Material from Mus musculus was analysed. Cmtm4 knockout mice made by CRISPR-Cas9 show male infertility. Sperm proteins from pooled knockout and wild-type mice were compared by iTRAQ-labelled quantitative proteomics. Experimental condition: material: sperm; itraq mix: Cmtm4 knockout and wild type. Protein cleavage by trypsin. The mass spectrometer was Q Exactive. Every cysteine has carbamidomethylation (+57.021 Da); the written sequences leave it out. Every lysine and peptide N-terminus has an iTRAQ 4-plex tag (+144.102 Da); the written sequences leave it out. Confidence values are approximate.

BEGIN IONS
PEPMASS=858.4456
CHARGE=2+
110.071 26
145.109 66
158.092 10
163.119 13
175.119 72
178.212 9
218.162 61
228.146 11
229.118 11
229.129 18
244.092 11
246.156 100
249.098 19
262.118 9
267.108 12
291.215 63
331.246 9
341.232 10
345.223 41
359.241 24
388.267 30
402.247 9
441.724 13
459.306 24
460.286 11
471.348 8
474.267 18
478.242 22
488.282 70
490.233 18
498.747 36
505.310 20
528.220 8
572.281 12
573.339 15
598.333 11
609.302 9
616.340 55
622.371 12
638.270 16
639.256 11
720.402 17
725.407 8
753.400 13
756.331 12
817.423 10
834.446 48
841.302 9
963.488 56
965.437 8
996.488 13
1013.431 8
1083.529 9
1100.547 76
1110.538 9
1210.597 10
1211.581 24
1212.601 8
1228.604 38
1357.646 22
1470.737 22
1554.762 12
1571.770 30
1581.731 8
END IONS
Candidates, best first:
  TLEQHENFVEVAR: 0.99
Modified residues: only the fixed ones | Precursor mass error: +0.4 ppm | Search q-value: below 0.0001 | Measured neutral mass: 1714.877 Da | Order not shown by the fragments: none
Identified fragments: 110.071: H immonium | 145.109: intact tag | 158.092: y1-NH3 | 175.119: y1 | 218.162: a1 | 228.146: y2-H2O | 229.118: internal VE | 229.129: y2-NH3 | 244.092: internal EN | 246.156: b1 | 249.098: internal HE-H2O | 262.118: internal NF | 267.108: internal HE | 331.246: a2 | 341.232: b2-H2O | 345.223: y3 | 359.241: b2 | 441.724: b6^2 | 460.286: a3 | 474.267: y4 | 488.282: b3 | 490.233: b7-NH3^2 | 498.747: b7^2 | 528.220: internal HENF | 572.281: b8^2 | 573.339: y5 | 598.333: b4-H2O | 616.340: b4 | 720.402: y6 | 725.407: a5 | 753.400: b5 | 817.423: y7-NH3 | 834.446: y7 | 963.488: y8 | 996.488: b7 | 1083.529: y9-NH3 | 1100.547: y9 | 1210.597: y10-H2O | 1211.581: y10-NH3 | 1228.604: y10 | 1357.646: y11 | 1470.737: b11